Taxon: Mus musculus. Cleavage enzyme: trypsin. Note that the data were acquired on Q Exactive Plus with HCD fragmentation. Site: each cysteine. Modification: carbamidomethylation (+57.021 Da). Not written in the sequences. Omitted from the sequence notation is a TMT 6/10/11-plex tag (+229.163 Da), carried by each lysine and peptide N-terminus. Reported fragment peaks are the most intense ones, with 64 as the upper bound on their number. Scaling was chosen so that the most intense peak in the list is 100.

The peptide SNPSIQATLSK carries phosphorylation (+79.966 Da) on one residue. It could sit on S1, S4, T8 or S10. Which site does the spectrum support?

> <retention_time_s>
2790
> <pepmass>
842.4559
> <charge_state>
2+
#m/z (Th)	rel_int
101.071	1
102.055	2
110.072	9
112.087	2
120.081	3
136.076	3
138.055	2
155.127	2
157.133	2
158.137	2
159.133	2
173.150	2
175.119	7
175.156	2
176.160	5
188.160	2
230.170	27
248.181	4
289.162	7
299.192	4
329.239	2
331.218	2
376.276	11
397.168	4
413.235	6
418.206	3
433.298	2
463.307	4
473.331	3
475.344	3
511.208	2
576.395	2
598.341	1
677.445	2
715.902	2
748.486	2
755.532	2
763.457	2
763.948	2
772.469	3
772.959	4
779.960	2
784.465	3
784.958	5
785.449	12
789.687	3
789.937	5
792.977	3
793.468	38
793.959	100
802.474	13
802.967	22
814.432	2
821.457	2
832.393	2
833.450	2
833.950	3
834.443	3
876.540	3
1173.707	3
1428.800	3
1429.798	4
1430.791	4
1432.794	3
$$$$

It is on S1, making the peptide S(ph)NPSIQATLSK. Ion(s) b_1 at 397.168, b_2 at 511.208 and y_9 at 1173.707: match for S1, no match for S4. The fragment evidence, b_1 at 397.168, y_6 at 876.540 and y_9 at 1173.707, agrees with S1 but not with T8. S1 accounts for b_1 at 397.168, y_2 at 463.307 and y_9 at 1173.707, which S10 cannot do.

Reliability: firm, 99%
Ions assigned: immonium Q = 101.071, cleaved tag = 230.170, y_1 = 376.276, b_1 = 397.168, b_2-98 = 413.235, y_2 = 463.307, b_2 = 511.208, y_3 = 576.395, y_4 = 677.445, y_5 = 748.486, p-98^2 = 793.468, p-18^2 = 833.450, p-17^2 = 833.950, y_6 = 876.540, y_9 = 1173.707